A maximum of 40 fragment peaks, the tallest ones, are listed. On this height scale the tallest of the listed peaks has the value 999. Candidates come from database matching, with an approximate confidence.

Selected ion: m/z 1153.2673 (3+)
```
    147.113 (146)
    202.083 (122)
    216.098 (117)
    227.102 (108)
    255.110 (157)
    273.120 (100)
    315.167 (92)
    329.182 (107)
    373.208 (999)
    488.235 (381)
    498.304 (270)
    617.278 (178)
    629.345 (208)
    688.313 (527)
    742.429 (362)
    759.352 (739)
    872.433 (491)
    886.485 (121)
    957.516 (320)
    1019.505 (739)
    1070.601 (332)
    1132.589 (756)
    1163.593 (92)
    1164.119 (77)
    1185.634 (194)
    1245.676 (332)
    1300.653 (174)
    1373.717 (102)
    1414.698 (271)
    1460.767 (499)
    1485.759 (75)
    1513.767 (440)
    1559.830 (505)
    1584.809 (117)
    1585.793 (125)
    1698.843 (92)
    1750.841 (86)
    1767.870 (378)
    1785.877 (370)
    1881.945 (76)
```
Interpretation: DRIIMLGSAIDDNVANSIVSQLLFLAAEDPEK
How sure: 99%
Formula: C151H249N39O51S; Calculated monoisotopic mass: 3456.7810 Da; Share of listed intensity explained: 97%; Bonds covered: 26 of 31; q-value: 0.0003; Source protein: ATP-dependent Clp protease proteolytic subunit (clpP, P80244); Taxon: Bacillus subtilis; Measured neutral mass: 3456.780 Da; Order not shown by the fragments: D1-I4, G7-S8, P30-E31
Marked peaks: y1 = 147.11, NS internal = 202.08, SQ internal = 216.10, PE internal = 227.10, b2-NH3 = 255.11, ANS internal = 273.12, NSI internal = 315.17, SQL internal = 329.18, y3 = 373.21, y4 = 488.24, b4 = 498.30, y5 = 617.28, b5 = 629.35, y6 = 688.31, b6 = 742.43, y7 = 759.35, y8 = 872.43, b8 = 886.49, b9 = 957.52, y9 = 1019.51, b10 = 1070.60, y10 = 1132.59, b22++ = 1163.59, b11 = 1185.63, y11 = 1245.68, b12 = 1300.65, y12 = 1373.72, b13 = 1414.70, y13 = 1460.77, b14 = 1513.77, y14 = 1559.83, b15 = 1584.81, b16 = 1698.84, b17-H2O = 1767.87, b17 = 1785.88, b18-NH3 = 1881.95

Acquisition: The sample was obtained from Bacillus subtilis subsp. subtilis str. 168. Conditions of this sample: strain: 168. The proteins were cleaved with trypsin. The spectra were recorded on Q Exactive.